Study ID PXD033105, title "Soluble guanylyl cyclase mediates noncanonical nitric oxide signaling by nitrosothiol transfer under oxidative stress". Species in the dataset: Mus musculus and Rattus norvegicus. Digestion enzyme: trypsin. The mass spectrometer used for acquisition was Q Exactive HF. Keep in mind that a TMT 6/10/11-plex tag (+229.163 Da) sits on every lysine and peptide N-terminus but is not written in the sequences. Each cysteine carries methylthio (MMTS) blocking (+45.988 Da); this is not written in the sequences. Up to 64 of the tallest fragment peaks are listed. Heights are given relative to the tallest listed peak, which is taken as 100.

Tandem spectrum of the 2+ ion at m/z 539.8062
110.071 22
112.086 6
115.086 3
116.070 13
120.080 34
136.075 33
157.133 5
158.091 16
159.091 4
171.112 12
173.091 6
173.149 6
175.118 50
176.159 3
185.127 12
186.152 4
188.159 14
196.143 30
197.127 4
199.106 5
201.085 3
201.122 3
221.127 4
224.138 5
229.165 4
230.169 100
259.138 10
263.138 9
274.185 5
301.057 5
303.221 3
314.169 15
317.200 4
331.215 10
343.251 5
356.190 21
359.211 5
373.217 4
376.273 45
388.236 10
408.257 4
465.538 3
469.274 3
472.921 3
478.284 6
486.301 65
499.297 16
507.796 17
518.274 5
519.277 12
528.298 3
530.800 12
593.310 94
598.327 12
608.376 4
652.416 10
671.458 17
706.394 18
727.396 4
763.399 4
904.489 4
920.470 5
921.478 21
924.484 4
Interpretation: TFDLPTR
How sure: 98%
PTMs: only the fixed ones
Precursor error: -4.0 ppm
Bonds covered: 5 of 6
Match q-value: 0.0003
Protein: Intercellular adhesion molecule 1 (Icam1, Q00238)
Protein's organism: Rattus norvegicus
Residues whose order the peaks leave open: P5-T6
Peak assignments:
230.169 cleaved tag
593.310 b_3
486.301 y_4
175.118 y_1
120.080 immonium F
356.190 y_3-NH3
706.394 b_4
158.091 y_1-NH3
530.800 precursor-H2O^2
259.138 y_2-NH3
331.215 b_1
112.086 immonium R-NH3
478.284 b_2
904.489 b_6
373.217 y_3
303.221 a_1
469.274 y_4-NH3